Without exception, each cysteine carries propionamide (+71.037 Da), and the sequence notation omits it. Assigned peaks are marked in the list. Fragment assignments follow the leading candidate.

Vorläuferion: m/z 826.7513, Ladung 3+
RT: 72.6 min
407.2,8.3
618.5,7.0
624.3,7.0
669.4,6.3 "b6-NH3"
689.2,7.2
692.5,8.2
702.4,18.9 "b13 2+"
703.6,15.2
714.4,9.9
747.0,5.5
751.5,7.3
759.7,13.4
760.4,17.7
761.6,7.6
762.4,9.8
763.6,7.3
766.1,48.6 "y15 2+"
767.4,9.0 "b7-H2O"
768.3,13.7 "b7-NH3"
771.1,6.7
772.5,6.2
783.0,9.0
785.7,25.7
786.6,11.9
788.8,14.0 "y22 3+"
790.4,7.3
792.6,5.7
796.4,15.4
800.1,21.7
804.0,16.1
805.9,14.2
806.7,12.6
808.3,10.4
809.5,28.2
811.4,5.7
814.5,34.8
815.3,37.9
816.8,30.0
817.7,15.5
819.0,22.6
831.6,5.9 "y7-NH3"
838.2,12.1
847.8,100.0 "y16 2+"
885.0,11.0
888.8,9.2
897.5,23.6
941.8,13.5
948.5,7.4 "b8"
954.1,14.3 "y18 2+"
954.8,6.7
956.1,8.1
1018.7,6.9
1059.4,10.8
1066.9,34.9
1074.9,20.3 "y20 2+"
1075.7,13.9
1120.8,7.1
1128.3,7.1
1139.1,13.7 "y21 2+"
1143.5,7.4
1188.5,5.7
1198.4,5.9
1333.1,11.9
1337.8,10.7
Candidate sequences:
1) NSQNQNVYPATVSIGGITEEKTK: probable, 90%
Modified residues: none
Molecular formula: C105H172N30O39
Theoretical neutral mass: 2477.2398 Da
Intensity explained: 29%
Bond coverage: 7 of 22
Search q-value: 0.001
Protein: Dockerin domain-containing protein (CPZ25_008885, A0A4P9C7K0)

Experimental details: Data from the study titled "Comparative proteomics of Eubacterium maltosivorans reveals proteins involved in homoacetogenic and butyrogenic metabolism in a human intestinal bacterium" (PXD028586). The sample originates from Eubacterium maltosivorans. Experimental condition: material: cells; time: late exponential phase. Peptides were generated by digestion with trypsin. Acquired on LTQ Orbitrap with CID. The fragment scans are low resolution (about ±0.5 m/z).